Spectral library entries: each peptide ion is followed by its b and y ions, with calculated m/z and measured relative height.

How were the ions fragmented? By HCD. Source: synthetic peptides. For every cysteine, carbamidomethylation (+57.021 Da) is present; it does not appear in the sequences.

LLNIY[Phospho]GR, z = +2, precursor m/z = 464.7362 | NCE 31
175.119: 4 [y1]; 227.175: 16 [b2];
232.140: 5 [y2]; 294.631: 1 [y4++];
341.218: 7 [b3]; 475.170: 28 [y3];
588.254: 24 [y4]; 702.297: 100 [y5];
815.381: 17 [y6]

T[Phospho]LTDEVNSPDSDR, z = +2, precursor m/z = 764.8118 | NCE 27
175.119: 14 [y1]; 290.146: 4 [y2];
295.105: 14 [b2]; 377.178: 18 [y3];
396.153: 7 [b3]; 445.204: 2 [y8++];
492.205: 3 [y4]; 589.258: 54 [y5];
617.763: 6 [y11++]; 640.223: 5 [b5];
676.290: 47 [y6]; 790.333: 100 [y7];
889.401: 55 [y8]; 1018.444: 30 [y9];
1133.471: 44 [y10]; 1234.518: 29 [y11]

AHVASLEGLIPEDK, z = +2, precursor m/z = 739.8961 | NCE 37
147.113: 7 [y1]; 209.103: 100 [b2];
262.140: 31 [y2]; 308.172: 42 [b3];
379.209: 8 [b4]; 391.182: 5 [y3];
466.241: 5 [b5]; 488.235: 86 [y4];
579.325: 3 [b6]; 601.319: 7 [y5];
708.367: 4 [b7]; 765.389: 10 [b8];
771.425: 3 [y7]; 878.473: 7 [b9];
900.467: 2 [y8]; 991.557: 2 [b10];
1100.583: 1 [y10]; 1171.620: 4 [y11];
1270.689: 2 [y12]

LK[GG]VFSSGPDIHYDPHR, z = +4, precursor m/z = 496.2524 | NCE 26
175.119: 14 [y1]; 205.119: 38 [y3++];
312.178: 5 [y2]; 345.203: 4 [b5++];
356.229: 18 [b2]; 383.853: 34 [y9+++];
402.860: 20 [y10+++]; 409.231: 78 [y3];
412.694: 11 [y6++]; 431.871: 11 [y11+++];
455.298: 24 [b3]; 469.236: 40 [y7++];
524.258: 10 [y4]; 526.749: 12 [y8++];
575.275: 100 [y9++]; 602.366: 28 [b4];
603.786: 98 [y10++]; 623.639: 6 [y15+++];
647.302: 92 [y11++]; 687.321: 27 [y5];
689.398: 18 [b5]; 690.818: 64 [y12++];
764.352: 12 [y13++]; 776.430: 7 [b6];
787.386: 10 [b13++]; 824.380: 22 [y6];
833.452: 5 [b7]; 937.464: 4 [y7]

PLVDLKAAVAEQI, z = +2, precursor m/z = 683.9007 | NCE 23
132.102: 2 [y1]; 211.144: 22 [b2];
260.160: 27 [y2]; 310.213: 11 [b3];
389.203: 9 [y3]; 425.239: 9 [b4];
460.240: 15 [y4]; 489.803: 2 [b10++];
538.324: 9 [b5]; 554.324: 12 [b11++];
559.309: 8 [y5]; 618.353: 100 [b12++];
630.346: 2 [y6]; 666.419: 7 [b6];
701.383: 3 [y7]; 737.456: 4 [b7];
808.493: 10 [b8]; 829.478: 5 [y8];
907.561: 23 [b9]; 942.562: 5 [y9];
978.598: 13 [b10]; 1057.589: 9 [y10];
1107.641: 23 [b11]; 1156.657: 14 [y11];
1235.699: 2 [b12]; 1269.741: 2 [y12]

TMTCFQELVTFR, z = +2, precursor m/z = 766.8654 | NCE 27
175.119: 16 [y1]; 233.095: 52 [b2];
322.187: 20 [y2]; 334.143: 23 [b3];
423.235: 87 [y3]; 494.174: 6 [b4];
520.282: 3 [y8++]; 522.303: 49 [y4];
600.298: 14 [y9++]; 635.388: 41 [y5];
641.242: 5 [b5]; 650.821: 38 [y10++];
716.342: 4 [y11++]; 764.430: 57 [y6];
769.301: 4 [b6]; 892.489: 80 [y7];
898.343: 5 [b7]; 1011.427: 6 [b8];
1039.557: 100 [y8]; 1110.496: 5 [b9];
1199.588: 58 [y9]; 1300.635: 79 [y10]

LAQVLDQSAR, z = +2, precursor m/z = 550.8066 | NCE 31
175.119: 47 [y1]; 185.128: 28 [b2];
246.156: 5 [y2]; 313.187: 51 [b3];
333.188: 11 [y3]; 345.182: 8 [y6++];
412.255: 12 [b4]; 458.746: 9 [y8++];
461.247: 25 [y4]; 576.274: 58 [y5];
689.358: 100 [y6]; 788.426: 65 [y7];
916.485: 25 [y8]; 987.522: 11 [y9]

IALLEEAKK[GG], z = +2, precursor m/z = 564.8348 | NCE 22
185.128: 45 [b2]; 261.156: 14 [y1];
298.213: 57 [b3]; 389.251: 8 [y2];
411.297: 24 [b4]; 416.232: 4 [y6++];
460.288: 18 [y3]; 472.774: 59 [y7++];
508.293: 16 [y8++]; 540.339: 11 [b5];
589.330: 35 [y4]; 669.382: 7 [b6];
718.373: 100 [y5]; 740.419: 7 [b7];
831.457: 68 [y6]; 868.514: 5 [b8];
944.541: 50 [y7]; 1015.578: 18 [y8]